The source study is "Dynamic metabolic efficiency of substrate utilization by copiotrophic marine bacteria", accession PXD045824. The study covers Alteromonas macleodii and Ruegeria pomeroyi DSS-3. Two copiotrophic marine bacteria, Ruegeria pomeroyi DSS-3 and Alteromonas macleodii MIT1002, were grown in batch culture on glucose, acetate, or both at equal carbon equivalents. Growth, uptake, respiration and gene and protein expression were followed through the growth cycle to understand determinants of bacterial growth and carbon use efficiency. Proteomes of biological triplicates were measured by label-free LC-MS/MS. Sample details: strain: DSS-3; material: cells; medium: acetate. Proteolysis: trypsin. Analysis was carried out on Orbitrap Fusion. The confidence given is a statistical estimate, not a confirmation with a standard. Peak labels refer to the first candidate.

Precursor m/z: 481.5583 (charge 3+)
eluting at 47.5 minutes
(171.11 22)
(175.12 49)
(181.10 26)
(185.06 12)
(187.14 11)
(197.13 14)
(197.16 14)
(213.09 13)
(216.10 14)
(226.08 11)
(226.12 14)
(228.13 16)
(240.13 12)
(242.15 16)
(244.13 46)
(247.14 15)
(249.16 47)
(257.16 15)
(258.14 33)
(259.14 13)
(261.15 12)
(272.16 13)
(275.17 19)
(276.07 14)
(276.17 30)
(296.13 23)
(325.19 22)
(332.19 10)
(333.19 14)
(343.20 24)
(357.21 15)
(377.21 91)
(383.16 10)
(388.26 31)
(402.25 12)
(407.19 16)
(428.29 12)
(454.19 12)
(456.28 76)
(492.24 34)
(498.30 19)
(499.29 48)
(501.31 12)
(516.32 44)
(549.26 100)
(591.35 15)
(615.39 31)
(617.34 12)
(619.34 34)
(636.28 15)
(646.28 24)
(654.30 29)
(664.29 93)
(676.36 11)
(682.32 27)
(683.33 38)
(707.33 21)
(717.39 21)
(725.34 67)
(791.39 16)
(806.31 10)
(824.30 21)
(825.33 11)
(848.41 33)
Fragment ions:
y1 +R	175.12
y2 +T	276.17
y3 +T	377.21
y4 +D	492.24
y5 +G	549.26
y6 +D	664.29
b2 +KD	244.13
b3 +V	343.20
b4 +L	456.28
b5 +Y	619.34
y2-NH3	259.14
y6-H2O	646.28
y7-H2O	806.31
b2-H2O	226.12
b3-H2O	325.19
a4	428.29
a5	591.35
internal C[Carbamidomethyl]D	276.07
Top candidate: KDVLYC[Carbamidomethyl]DGDTTR 0.99
Elemental formula: C59H95N17O23S; Calculated monoisotopic mass: 1441.6507 Da; Precursor error: +1.6 ppm; Intensity explained: 42%; Bonds covered: 10 of 11; Taxon: Ruegeria pomeroyi; Observed mass: 1441.653 Da; Order not shown by the fragments: K1-D2